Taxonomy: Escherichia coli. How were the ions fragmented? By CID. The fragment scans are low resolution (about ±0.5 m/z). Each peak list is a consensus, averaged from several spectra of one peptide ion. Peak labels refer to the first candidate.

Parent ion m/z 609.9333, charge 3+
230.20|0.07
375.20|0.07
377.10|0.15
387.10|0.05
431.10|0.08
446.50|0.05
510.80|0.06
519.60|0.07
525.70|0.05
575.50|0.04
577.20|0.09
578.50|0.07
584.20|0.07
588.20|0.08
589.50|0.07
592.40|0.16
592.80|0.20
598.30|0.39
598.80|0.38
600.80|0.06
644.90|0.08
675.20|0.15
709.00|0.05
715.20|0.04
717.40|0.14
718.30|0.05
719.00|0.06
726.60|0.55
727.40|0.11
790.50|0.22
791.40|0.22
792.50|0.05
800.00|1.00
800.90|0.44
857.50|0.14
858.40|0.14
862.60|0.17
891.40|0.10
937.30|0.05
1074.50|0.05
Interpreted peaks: 375.20 -> y3 +IDK | 588.20 -> y5 +NV | 675.20 -> y6 +S | 790.50 -> y7 +D | 891.40 -> y8 +T | 446.50 -> y8^2+ | 644.90 -> y11^2+ +HEM | 726.60 -> y12^2+ +Y | 800.00 -> y13^2+ +F | 857.50 -> y14^2+ +D | 230.20 -> b2 +ND | 377.10 -> b3 +F | 937.30 -> b7 | 519.60 -> b8^2+ +T | 577.20 -> b9^2+ +D | 717.40 -> y12-H2O^2+ | 510.80 -> b8-H2O^2+
Sequences that fit:
  NDFYHEMTDSNVIDK (99%)
Elemental formula: C78H114N20O29S
Backbone bonds with an ion: 9 of 14